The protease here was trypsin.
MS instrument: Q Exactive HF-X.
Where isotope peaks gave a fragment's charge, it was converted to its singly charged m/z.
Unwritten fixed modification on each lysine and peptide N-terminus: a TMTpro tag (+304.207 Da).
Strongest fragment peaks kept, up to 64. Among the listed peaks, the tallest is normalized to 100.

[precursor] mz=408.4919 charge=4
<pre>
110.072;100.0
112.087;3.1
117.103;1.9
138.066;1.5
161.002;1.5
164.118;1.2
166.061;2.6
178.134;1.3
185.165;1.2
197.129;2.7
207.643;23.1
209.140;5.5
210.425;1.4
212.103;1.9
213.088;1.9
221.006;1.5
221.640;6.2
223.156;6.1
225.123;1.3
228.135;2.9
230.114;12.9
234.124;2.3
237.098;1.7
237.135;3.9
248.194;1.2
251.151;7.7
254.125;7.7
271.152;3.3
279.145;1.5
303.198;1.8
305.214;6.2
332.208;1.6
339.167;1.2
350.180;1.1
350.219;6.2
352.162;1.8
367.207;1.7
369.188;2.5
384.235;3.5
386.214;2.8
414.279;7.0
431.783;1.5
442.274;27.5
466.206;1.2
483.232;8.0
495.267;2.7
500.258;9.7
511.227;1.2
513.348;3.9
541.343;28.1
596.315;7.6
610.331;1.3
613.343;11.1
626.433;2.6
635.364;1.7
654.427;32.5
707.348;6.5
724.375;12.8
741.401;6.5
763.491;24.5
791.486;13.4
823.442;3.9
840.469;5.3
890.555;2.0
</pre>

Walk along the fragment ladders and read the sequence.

Since the precursor at m/z 408.4919 has charge 4+, its neutral mass is 1629.938 Da.

From a start of water plus a proton (19.018), the y ions read from the C-terminal end:
y2 230.114: +211.096 = perhaps N + P (order unknown)
y3 386.214: +156.100 = R
y4 500.258: +114.044 = N
y5 613.343: +113.085 = L/I
y6 741.401: +128.058 = Q
y7 840.469: +99.068 = V
Last y ion to whole peptide (MH+): 790.48 = an unread stretch

b ions read from the N-terminal end; the starting point is a proton (1.007):
b1 442.274: +441.267 = H with the terminal +304.21
b2 541.343: +99.069 = V
b3 654.427: +113.084 = L/I
b4 791.486: +137.059 = H
b5 890.555: +99.069 = V

Reading, N- to C-terminus: HVLHVQLNR[211.096 Da] (unresolved stretches are given as masses). I and L are not distinguished.

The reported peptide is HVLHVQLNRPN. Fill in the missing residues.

211.096 Da is PN, whose residues add up to 211.096.
Total: 1629.939 Da calculated, 1629.938 Da from the precursor.

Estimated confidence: 99%
Fragment annotation:
imm(H): 110.07
imm(R-NH3): 112.09
int HV-CO: 209.14
y2-H2O: 212.10
y2-NH3: 213.09
b1++: 221.64
int LH-CO: 223.16
int VQ: 228.14
y2: 230.11
int HV: 237.14
int LH: 251.15
int NR: 271.15
intact tag: 305.21
int VLH: 350.22
y3-NH3: 369.19
int LNR: 384.24
y3: 386.21
a1: 414.28
b1: 442.27
y4-NH3: 483.23
y4: 500.26
a2: 513.35
b2: 541.34
y5-NH3: 596.32
y5: 613.34
a3: 626.43
b3: 654.43
y6-NH3: 724.38
y6: 741.40
a4: 763.49
b4: 791.49
y7-NH3: 823.44
y7: 840.47
b5: 890.56